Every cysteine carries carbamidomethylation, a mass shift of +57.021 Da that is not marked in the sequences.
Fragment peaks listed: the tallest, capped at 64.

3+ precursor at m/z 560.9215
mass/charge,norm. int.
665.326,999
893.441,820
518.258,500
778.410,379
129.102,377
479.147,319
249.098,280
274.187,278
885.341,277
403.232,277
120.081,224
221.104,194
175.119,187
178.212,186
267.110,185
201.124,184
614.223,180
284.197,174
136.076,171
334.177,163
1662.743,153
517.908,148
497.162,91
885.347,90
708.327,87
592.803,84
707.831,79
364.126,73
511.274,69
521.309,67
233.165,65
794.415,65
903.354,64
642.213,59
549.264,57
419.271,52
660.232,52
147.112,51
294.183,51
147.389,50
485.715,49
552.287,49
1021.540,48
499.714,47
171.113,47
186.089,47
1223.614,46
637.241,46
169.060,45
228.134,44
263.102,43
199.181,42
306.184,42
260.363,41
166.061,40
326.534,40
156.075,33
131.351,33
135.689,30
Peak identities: [(175.119, "y1"), (274.187, "y2"), (403.232, "y3"), (518.258, "y4"), (665.326, "y5"), (778.410, "y6"), (893.441, "y7"), (1021.540, "y8"), (511.274, "y8^2"), (592.803, "y9^2"), (707.831, "y11^2"), (517.908, "y12^3"), (267.110, "b2"), (497.162, "b4"), (660.232, "b5"), (903.354, "b7"), (249.098, "b2-18"), (364.126, "b3-18"), (479.147, "b4-18"), (642.213, "b5-18"), (885.341, "b7-18"), (499.714, "b8-18^2"), (263.102, "int. FD"), (120.081, "Imm-F"), (136.076, "Imm-Y"), (708.327, "y11^2 iso1")]
Candidates: {"EHDDYKDLFDEVR": "very strong"}
PTMs: none | Formula: C73H105N19O27 | Calculated monoisotopic mass: 1679.7427 Da | Mass error: -0.0 ppm | Matched intensity: 67% | Bonds covered: 11 of 12 | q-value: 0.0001 | From protein: H/ACA ribonucleoprotein complex subunit 2-like protein (LOC113498906, A0A7E5W3Q7) | Location: 134-146

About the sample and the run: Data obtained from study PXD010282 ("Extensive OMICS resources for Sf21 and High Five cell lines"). Species in the dataset: Spodoptera frugiperda and Trichoplusia ni. Conditions of this sample: strain: High Five; material: cells; extract: tryptic peptides, high pH reversed-phase prefractionated; method: MaxQuant Andromeda peak list, HCD FTMS. The protein sample was treated with trypsin for digestion. The software merged each recognised isotope cluster into one peak at charge 1.